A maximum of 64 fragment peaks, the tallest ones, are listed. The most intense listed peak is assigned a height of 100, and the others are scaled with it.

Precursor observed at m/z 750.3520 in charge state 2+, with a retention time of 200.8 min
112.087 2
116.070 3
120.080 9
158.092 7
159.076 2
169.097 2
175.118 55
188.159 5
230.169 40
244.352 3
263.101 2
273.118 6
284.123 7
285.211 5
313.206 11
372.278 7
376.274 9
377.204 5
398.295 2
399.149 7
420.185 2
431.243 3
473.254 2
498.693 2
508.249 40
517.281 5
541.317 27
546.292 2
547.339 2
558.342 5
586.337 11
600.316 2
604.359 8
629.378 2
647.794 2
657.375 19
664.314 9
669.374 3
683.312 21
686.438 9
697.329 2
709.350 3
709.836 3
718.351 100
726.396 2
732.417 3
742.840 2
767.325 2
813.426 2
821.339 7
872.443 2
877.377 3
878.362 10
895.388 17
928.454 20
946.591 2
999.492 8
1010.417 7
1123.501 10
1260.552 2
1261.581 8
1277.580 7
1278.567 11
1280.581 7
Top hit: [TMT6plex]-M[Oxidation]LDQGSDAFDR (prob. 0.99)
Error: -2.0 ppm
Protein match: Cyclic nucleotide-binding domain-containing protein (CHLRE_02g093850v5, A0A2K3E1G8)
Organism: Chlamydomonas reinhardtii
Peak assignments:
112.087,imm R-NH3
120.080,imm F
158.092,y1-NH3
175.118,y1
230.169,intact tag
273.118,y2-NH3
377.204,b1
420.185,y3-NH3
508.249,y4
541.317,b3-CH4SO
669.374,b4-CH4SO
718.351,precursor-CH4SO(2+)
726.396,b5-CH4SO
767.325,y7
813.426,b6-CH4SO
877.377,y8-H2O
878.362,y8-NH3
895.388,y8
928.454,b7-CH4SO
999.492,b8-CH4SO
1010.417,y9
1123.501,y10
1261.581,b10-CH4SO

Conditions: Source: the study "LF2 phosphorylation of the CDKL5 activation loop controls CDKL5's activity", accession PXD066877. The analysed material came from Chlamydomonas reinhardtii. Flagella proteins separated by SDS-PAGE, in-gel trypsin digestion, TMT 6-plex labelling, high-pH reversed-phase fractionation (8 fractions) or Fe-NTA phosphopeptide enrichment; nanoLC C18 on Q Exactive Plus or Orbitrap Fusion. Conditions of this sample: method: TMT 6-plex, Q Exactive Plus. Protein digestion was performed with trypsin. The peptide ions were fragmented by HCD.